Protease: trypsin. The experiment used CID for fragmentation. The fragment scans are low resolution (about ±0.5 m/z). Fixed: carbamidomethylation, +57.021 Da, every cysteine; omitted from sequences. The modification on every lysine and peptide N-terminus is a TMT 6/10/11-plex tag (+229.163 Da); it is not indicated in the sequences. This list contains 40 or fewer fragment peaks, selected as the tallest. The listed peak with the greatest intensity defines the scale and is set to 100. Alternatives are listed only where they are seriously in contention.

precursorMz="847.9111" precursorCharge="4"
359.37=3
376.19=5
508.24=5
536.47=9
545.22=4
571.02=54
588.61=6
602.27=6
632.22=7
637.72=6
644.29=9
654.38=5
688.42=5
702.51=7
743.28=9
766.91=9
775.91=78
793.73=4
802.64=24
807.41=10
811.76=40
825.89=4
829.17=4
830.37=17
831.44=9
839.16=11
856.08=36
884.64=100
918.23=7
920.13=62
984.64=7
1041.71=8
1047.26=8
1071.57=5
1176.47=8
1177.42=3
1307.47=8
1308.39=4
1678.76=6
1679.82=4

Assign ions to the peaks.
mz,ion
376.19,y1
536.47,y7-H2O(2+)
545.22,y7(2+)
571.02,y13(3+)
602.27,y3
632.22,b4
637.72,y9(2+)
654.38,b10(2+)
702.51,y10(2+)
766.91,b12-H2O(2+)
775.91,b12(2+)
807.41,y12(2+)
811.76,b13(2+)
829.17,b6-H2O
830.37,b6-NH3
831.44,b6-NH3 M+1
856.08,y13(2+)
884.64,y14(2+)
918.23,b7
920.13,y15(2+)
1041.71,y17(2+)
1047.26,b8
1071.57,y7-H2O
1176.47,b9
1177.42,b9 M+1
1307.47,b10
1308.39,b10 M+1
1678.76,b14
1679.82,b14 M+1

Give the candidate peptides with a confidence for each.
EGSESQAEEMNEAGPPLEANTETRPEK
Est. probability: 0.99

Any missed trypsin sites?
Missed sites: 0.

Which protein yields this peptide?
Paralemmin-3 (PALM3, A6NDB9), residues 546 to 572.